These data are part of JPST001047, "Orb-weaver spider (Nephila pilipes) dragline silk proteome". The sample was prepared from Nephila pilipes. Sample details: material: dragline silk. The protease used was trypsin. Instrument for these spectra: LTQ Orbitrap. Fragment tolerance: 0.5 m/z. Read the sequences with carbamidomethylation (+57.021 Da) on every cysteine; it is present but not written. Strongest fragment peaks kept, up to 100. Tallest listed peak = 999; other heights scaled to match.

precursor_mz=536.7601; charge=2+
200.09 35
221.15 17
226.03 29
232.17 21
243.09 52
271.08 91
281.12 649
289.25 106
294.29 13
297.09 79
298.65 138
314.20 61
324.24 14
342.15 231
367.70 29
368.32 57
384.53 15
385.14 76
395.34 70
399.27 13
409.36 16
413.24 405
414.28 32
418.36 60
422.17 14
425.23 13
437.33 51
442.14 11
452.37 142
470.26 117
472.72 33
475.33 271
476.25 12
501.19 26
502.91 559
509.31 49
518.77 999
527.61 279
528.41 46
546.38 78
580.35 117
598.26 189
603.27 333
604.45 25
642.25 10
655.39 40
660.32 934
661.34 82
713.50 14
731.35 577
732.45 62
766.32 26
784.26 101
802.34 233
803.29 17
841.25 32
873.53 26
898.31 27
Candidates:
1. AGAAAAGGAGEGGR, 99%
Modifications: none
Molecular formula: C41H69N17O17
Calculated mass: 1071.5057 Da
Share of listed intensity explained: 65%
Backbone bonds with an ion: 12 of 13
From protein: Major ampullate spidroin 3C variant 1 (MaSp3C1, A0A8X6USJ2)
Specificity: one end was not made by the enzyme
Order not fixed by the main ion series: A1-G2
Identified fragments: y2 = 232.17 | y3 = 289.25 | y4 = 418.36 | y5 = 475.33 | y6 = 546.38 | y7 = 603.27 | y8 = 660.32 | y9 = 731.35 | y10 = 802.34 | y11 = 873.53 | y11^2 = 437.33 | y12^2 = 472.72 | b3 = 200.09 | b4 = 271.08 | b5 = 342.15 | b6 = 413.24 | b7 = 470.26 | b9 = 598.26 | b10 = 655.39 | b11 = 784.26 | b12 = 841.25 | b13 = 898.31 | b6-H2O = 395.34 | b7-H2O = 452.37 | b8-H2O = 509.31 | b9-H2O = 580.35 | b11-H2O = 766.32 | a4 = 243.09 | a5 = 314.20 | a6 = 385.14 | prec-H2O^2 = 527.61 | b6 iso1 = 414.28 | y5 iso1 = 476.25 | y7 iso1 = 604.45 | y8 iso1 = 661.34 | y9 iso1 = 732.45 | y10 iso1 = 803.29